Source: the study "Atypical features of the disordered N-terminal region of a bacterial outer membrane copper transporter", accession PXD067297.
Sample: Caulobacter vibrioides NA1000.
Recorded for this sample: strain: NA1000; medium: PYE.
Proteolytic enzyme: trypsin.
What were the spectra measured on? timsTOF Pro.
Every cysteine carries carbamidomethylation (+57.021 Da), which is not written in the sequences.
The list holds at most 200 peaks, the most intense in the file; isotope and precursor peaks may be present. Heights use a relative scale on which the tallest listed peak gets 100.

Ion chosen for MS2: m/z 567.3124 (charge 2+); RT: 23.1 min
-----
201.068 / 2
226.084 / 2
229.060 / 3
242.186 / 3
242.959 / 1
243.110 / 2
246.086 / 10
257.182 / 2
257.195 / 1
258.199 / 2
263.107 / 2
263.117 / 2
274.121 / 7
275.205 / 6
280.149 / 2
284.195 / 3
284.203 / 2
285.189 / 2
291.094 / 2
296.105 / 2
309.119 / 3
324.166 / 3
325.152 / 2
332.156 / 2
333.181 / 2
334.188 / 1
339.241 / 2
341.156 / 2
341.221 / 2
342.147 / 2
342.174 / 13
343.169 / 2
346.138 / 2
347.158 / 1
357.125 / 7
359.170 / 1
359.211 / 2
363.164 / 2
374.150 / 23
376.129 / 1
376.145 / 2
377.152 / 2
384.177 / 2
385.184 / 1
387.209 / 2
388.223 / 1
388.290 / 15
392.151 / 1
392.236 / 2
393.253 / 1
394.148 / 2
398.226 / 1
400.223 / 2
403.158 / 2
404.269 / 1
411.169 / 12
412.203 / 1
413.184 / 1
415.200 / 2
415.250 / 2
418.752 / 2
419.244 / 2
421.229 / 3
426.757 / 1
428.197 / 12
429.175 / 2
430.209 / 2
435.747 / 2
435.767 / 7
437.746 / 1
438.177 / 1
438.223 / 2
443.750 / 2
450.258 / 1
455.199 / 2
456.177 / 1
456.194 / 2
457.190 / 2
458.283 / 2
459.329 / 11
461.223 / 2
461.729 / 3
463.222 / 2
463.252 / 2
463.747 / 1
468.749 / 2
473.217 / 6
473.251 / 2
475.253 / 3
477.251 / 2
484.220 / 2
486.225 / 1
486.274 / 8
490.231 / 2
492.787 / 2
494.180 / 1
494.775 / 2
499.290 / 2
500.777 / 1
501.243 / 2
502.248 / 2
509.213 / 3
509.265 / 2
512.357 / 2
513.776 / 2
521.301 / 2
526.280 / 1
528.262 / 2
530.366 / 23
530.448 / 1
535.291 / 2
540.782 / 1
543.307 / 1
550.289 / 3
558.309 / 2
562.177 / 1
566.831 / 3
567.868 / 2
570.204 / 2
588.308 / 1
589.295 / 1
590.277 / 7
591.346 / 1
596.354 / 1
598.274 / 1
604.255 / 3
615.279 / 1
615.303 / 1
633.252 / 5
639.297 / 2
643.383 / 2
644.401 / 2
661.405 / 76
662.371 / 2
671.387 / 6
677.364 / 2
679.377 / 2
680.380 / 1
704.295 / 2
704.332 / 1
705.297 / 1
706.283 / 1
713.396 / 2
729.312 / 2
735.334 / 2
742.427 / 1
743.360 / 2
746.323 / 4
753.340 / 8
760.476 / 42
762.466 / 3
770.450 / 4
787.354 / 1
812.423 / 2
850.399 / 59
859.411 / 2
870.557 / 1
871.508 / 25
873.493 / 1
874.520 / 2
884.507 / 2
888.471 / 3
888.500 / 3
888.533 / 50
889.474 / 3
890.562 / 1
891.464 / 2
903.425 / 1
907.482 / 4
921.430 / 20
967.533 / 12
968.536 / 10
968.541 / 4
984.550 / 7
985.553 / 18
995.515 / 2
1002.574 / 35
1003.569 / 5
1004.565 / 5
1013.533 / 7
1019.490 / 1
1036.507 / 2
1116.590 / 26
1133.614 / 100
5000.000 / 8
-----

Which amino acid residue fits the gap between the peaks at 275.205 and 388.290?
The peaks are 113.085 apart, matching leucine or isoleucine (L/I) with residue mass 113.084.

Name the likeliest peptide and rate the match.
MNQVMAALKK (0.99)

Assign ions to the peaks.
b2-NH3 229.060
LK internal 242.186
NQ internal 243.110
b2 246.086
y2-H2O 257.195
MAA internal 274.121
y2 275.205
NQV internal 342.174
b3-NH3 357.125
b3 374.150
y3 388.290
QVMA internal 430.209
b4-H2O 455.199
b4-NH3 456.194
y4 459.329
b4 473.217
y5 530.366
precursor-H2O++ 558.309
b5 604.255
y6 661.405
b7-NH3 729.312
b7 746.323
y7 760.476
b8 859.411
y8-NH3 871.508
y8 888.533
y9-NH3 985.553
y9 1002.574
y9 M+1 1003.569
y9 M+2 1004.565
precursor 1133.614
Looks chimeric with: VIAPYDAADAK [z=2] - b3 284.195, y5 475.253, y6 590.277, y7 753.340, y9 921.430